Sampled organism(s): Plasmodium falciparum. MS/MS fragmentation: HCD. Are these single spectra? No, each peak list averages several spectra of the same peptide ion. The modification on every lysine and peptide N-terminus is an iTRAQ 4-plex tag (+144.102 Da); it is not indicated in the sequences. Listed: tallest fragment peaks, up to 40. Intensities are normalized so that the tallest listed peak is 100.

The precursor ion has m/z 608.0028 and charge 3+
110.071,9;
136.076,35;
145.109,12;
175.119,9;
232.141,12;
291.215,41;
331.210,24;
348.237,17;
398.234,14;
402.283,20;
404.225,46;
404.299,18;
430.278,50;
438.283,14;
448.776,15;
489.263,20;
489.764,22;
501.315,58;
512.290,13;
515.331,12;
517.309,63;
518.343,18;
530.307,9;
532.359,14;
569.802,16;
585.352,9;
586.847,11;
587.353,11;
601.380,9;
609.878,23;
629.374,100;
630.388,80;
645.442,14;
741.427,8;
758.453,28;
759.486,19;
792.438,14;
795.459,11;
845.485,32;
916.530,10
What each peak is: [(629.374, "b5"), (630.388, "y5"), (517.309, "y4"), (501.315, "b4"), (430.278, "b3"), (404.225, "y3"), (136.076, "immonium Y"), (845.485, "y7"), (758.453, "y6"), (331.210, "b2"), (402.283, "a3"), (792.438, "b6"), (398.234, "VVAQ internal"), (232.141, "b1"), (145.109, "whole tag"), (601.380, "a5"), (175.119, "y1"), (741.427, "y6-NH3")]
Best candidate: SVVAQYNASQLITQR
Confidence: 99%
Could also be: nothing close
PTMs: only the fixed ones; Calculated mass: 1820.9866 Da; Share of listed intensity explained: 64%; Cleavages seen: 12 of 14